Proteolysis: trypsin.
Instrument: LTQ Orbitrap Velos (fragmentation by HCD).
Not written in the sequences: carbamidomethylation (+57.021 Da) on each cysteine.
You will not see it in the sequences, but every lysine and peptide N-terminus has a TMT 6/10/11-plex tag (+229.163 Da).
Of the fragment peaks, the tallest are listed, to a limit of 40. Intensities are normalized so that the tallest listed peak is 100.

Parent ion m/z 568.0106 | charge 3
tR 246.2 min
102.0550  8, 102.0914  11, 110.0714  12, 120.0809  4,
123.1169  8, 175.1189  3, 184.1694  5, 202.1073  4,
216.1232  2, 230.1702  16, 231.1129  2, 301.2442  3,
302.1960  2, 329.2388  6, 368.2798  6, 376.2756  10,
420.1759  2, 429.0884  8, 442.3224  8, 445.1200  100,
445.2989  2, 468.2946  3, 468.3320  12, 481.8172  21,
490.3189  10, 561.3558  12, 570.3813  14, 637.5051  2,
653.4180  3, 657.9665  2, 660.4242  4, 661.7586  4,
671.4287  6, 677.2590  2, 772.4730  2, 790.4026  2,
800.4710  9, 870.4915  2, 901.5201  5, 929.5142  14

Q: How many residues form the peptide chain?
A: The peptide is 11 residues long.

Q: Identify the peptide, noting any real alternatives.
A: {"VLQTEELVANK": "high"}

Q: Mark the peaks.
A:
- 376.2756: y1
- 490.3189: y2
- 561.3558: y3
- 660.4242: y4
- 329.2388: b1
- 442.3224: b2
- 570.3813: b3
- 671.4287: b4
- 800.4710: b5
- 929.5142: b6
- 653.4180: b4-H2O
- 301.2442: a1
- 772.4730: a5
- 901.5201: a6
- 102.0550: immonium E
- 230.1702: tag ion

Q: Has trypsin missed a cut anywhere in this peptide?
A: No missed cleavages.

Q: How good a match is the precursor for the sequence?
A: m/z (calc) = 568.0099; error = +1.3 ppm.

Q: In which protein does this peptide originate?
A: Semenogelin-1 (SEMG1, P04279), residues 195 to 205.

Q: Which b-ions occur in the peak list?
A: b1, b2, b3, b4, b5 and b6.